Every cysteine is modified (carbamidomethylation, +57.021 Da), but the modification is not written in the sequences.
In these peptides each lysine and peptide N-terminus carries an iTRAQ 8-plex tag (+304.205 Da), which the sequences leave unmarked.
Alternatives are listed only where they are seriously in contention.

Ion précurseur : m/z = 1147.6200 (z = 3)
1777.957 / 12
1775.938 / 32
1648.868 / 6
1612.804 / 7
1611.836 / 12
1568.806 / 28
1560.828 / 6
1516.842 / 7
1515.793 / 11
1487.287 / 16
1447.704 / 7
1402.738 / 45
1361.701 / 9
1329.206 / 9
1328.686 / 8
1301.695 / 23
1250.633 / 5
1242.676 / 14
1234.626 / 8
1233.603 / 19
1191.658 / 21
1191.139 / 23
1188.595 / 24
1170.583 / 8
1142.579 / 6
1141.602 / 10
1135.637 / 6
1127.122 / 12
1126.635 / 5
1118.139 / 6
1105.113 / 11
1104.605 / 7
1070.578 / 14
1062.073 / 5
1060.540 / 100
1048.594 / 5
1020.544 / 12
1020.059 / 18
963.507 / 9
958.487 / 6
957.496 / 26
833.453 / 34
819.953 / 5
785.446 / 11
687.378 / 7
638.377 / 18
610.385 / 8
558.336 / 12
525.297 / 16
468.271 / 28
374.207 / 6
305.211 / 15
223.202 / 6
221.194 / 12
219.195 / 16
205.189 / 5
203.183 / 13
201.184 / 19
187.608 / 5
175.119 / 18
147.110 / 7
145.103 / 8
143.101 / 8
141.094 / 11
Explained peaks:
y1 +R 175.119
y5 558.336
y6 +E 687.378
y9 +PEF 1060.540
y10 +Q 1188.595
y11 +L 1301.695
y12 +T 1402.738
y13 +L 1515.793
y15 +PY 1775.938
y16++ +K 1104.605
y18++ +FE 1242.676
y20++ +GD 1328.686
y23++ +GIF 1487.287
b1 +Y 468.271
b2 +G 525.297
b3 +I 638.377
b4 +F 785.446
b6 +GD 957.496
b8 +FE 1233.603
b9++ +K 833.453
b12++ +PYL 1020.059
b13++ +T 1070.578
b14++ +L 1127.122
b15++ +Q 1191.139
y10-H2O 1170.583
b9-NH3 1648.868
b13-NH3++ 1062.073
b22-NH3++ 1568.806
a3 610.385
p-H2O+++ 1141.602
int PYL 374.207
intact tag 305.211
y16++ isotope 1105.113
Candidate: YGIFGDFEKPYLTLQPEFEAAQIR
Estimated confidence: high
Modifications: only the fixed ones
Chemical formula: C148[13C]14H242N36[15N]2O44
Matched intensity: 70%
Protein match: isoleucine--tRNA ligase (PHATRDRAFT_17198, B7FRF4)
Residues: 204-227
Protein's organism: Phaeodactylum tricornutum
Precursor neutral mass: 3439.838 Da
Stretches of unproven order: G5-D6, F7-E8, P10-Y11, P16-F18, A20-I23

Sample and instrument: The sample comes from Phaeodactylum tricornutum. Sample details: material: cells. Proteins were cut into peptides with trypsin. Instrument | LTQ Orbitrap Velos.